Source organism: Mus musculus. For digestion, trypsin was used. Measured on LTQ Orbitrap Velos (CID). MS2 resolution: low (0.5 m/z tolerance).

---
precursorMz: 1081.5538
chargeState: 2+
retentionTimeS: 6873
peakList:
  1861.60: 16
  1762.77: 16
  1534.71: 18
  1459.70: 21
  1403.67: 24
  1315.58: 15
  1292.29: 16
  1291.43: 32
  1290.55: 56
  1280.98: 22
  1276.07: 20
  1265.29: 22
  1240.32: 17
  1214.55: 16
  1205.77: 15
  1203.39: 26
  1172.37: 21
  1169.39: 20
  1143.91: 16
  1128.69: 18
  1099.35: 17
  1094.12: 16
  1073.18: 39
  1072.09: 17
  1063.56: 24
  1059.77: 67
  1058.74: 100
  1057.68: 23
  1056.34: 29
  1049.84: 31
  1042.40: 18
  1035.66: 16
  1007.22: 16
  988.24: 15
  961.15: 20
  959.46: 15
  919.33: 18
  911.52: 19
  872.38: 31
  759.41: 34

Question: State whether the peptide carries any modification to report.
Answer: Yes, the following: a TMT 6/10/11-plex tag on the N-terminus and N-ethylmaleimide on C3.

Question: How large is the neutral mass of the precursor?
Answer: The calculation (m/z − 1.00728) × 2 returns 2161.093 Da.

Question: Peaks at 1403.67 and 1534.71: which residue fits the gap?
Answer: Here the gap is 131.04, a match for methionine (M) with its residue mass of 131.04.

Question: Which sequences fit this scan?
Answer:
- (+229.16)-AVC(+125.05)MLSNTTAIAEAWAR | 0.99

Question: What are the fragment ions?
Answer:
1290.55: y12
759.41: b4
1291.43: y12 iso1
872.38: b5
1056.34: b7-NH3
1403.67: y13
1459.70: b11
1534.71: y14
1762.77: y15
959.46: b6

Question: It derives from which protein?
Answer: Tubulin alpha-1A chain (Tuba1a, P68369), residues 374 to 390 (not unique: other genes encoding it, 6).

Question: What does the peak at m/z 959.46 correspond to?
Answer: It is b6 at m/z 959.46: the first 6 residues (AVCMLS), charge 1+.